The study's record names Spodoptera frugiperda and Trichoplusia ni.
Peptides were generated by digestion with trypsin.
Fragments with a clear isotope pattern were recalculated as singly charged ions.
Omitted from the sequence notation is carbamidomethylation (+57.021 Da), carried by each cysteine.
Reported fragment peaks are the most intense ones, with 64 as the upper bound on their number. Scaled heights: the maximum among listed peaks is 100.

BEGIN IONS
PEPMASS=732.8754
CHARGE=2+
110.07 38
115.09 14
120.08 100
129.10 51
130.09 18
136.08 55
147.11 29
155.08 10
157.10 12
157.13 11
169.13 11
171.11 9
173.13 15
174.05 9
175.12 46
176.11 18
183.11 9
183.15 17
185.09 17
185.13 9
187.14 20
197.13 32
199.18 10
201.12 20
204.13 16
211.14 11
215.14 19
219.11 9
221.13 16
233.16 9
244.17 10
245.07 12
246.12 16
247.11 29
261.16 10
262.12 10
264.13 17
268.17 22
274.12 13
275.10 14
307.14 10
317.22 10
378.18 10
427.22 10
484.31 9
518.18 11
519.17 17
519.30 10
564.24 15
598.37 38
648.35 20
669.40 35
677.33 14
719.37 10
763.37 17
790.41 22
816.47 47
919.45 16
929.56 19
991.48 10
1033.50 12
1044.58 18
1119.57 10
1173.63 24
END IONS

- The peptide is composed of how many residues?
  13 residues in total.

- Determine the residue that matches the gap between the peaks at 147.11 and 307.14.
  gap=160.03; residue=cysteine (C) with carbamidomethylation; residue mass=160.03

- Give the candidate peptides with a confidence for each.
  FTPSLELIADACK (confidence 98%)

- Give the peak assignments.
  120.08 -> immonium F; 129.10 -> y1-H2O; 130.09 -> y1-NH3; 147.11 -> y1; 221.13 -> a2; 307.14 -> y2; 378.18 -> y3; 427.22 -> int. PSLE; 564.24 -> y5; 677.33 -> y6; 790.41 -> y7; 919.45 -> y8; 1119.57 -> y10
Likely interfering peptide: QYEDLFAPIAAAR, charge 2, m/z 732.88; its peaks: 175.12 -> y1; 598.37 -> y6; 669.40 -> y7; 816.47 -> y8; 929.56 -> y9; 1044.58 -> y10; 1173.63 -> y11